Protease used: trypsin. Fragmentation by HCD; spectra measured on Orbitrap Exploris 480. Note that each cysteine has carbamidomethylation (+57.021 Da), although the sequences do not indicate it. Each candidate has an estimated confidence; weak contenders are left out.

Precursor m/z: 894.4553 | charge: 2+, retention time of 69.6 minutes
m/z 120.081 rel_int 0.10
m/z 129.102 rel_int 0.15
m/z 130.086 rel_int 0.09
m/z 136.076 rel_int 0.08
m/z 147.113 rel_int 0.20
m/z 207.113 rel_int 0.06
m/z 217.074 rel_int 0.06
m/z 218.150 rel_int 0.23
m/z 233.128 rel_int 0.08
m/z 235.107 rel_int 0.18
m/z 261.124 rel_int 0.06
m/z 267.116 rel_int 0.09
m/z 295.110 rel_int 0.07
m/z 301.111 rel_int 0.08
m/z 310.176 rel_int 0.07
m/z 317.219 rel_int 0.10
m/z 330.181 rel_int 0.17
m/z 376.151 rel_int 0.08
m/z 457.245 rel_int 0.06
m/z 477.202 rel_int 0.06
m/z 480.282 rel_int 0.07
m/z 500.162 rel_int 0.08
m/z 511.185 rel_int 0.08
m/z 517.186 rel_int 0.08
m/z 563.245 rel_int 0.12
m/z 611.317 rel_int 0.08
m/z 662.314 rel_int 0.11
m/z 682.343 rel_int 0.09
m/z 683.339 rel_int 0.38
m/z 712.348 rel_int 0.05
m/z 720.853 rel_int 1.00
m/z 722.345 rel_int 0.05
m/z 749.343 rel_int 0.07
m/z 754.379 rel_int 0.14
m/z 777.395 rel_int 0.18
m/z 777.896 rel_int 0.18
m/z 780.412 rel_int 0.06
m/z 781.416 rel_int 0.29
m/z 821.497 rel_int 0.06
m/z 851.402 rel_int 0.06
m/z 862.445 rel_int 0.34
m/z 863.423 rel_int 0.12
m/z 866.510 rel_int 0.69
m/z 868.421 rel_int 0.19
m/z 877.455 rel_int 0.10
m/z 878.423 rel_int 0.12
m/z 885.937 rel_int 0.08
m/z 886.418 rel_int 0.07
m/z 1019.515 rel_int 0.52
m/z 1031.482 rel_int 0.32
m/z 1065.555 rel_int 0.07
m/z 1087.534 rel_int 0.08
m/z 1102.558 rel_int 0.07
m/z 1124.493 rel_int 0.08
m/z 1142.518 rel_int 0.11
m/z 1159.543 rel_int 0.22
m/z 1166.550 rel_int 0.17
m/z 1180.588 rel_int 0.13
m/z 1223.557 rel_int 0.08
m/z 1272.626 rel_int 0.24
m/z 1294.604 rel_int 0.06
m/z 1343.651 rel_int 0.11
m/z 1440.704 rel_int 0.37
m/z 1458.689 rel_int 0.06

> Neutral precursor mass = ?
Mass (neutral) 1786.896 Da, computed as (m/z − 1.00728) × 2.

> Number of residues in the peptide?
Its length is 15 residues.

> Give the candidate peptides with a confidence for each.
FSLPYDEDKYNVVAK
Chance of being right: 90%
Close rivals: none close

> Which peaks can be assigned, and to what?
120.081 imm F
129.102 y1-H2O
130.086 y1-NH3
136.076 imm Y
147.113 y1
207.113 a2
218.150 y2
235.107 b2
317.219 y3
330.181 b3-H2O
376.151 int PYD
712.348 y12-NH3(2+)
720.853 y12(2+)
777.395 y13(2+)
777.896 y13(2+) M+1
821.497 y7
885.937 p-NH3(2+)
1065.555 y9
1180.588 y10
1343.651 y11
1440.704 y12

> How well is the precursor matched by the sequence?
The m/z should be 894.4462 in theory, so the error is +10.2 ppm.

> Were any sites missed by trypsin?
1: after K9.

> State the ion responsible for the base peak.
m/z 720.853 corresponds to y12(2+), i.e. the last 12 residues (PYDEDKYNVVAK), charge 2+.